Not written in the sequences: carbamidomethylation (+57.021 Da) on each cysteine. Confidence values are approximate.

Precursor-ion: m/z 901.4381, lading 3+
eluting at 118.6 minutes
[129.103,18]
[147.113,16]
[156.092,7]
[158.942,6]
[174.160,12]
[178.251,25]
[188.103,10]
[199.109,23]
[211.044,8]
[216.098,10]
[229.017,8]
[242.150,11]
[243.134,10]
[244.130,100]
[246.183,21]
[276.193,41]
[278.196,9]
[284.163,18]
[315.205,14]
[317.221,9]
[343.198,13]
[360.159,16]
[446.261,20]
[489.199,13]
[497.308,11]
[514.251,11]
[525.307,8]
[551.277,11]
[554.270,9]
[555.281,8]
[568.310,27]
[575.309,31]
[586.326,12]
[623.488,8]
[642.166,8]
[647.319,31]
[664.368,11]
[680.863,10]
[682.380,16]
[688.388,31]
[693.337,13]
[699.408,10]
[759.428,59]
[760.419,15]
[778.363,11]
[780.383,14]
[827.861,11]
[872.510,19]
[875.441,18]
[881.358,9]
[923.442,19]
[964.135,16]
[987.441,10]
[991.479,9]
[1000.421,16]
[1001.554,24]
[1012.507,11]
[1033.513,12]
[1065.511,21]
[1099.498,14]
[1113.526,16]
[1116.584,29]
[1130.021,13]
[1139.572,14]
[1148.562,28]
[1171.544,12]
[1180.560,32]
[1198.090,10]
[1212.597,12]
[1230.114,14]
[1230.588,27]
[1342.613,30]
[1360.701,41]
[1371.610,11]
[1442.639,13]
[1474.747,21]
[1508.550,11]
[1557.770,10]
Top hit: SGVVTEGVQHSM[+15.9949]NPFDEIALEEAVK
Chance of being right: 99%
Next best: none close
Mods: oxidation on M12
Explained intensity: 50%
Protein match: Electron transfer flavoprotein subunit beta (etfb-1, Q9TXI4)
Location: 24-48
Precursor neutral mass: 2701.292 Da
Fragment ions: 244.130: b3, 759.428: y7, 1360.701: y12, 1180.560: y21++, 688.388: y6, 575.309: y5, 1342.613: b13, 1116.584: y10, 1148.562: y21-CH4SO++, 1001.554: y9, 1065.511: y19++, 246.183: y2, 1474.747: y13, 446.261: y4, 923.442: y16++, 872.510: y8, 129.103: y1-H2O, 147.113: y1, 360.159: int(PFD), 315.205: a4, 343.198: b4, 489.199: int(PFDE), 1171.544: y21-H2O++, 1033.513: y19-CH4SO++, 680.863: y12++, 243.134: int(EI), 317.221: y3, 555.281: b6-H2O

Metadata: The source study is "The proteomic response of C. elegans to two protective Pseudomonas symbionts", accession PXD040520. Taxonomy: Caenorhabditis elegans. Recorded for this sample: material: whole body; genotype: wild type; treatment: Escherichia coli OP50 (control); time: 12 h post L4 (young adult); medium: peptone-free medium plates. enzyme=trypsin. The peptide ions were fragmented by HCD; the mass spectrometer was Orbitrap Fusion Lumos.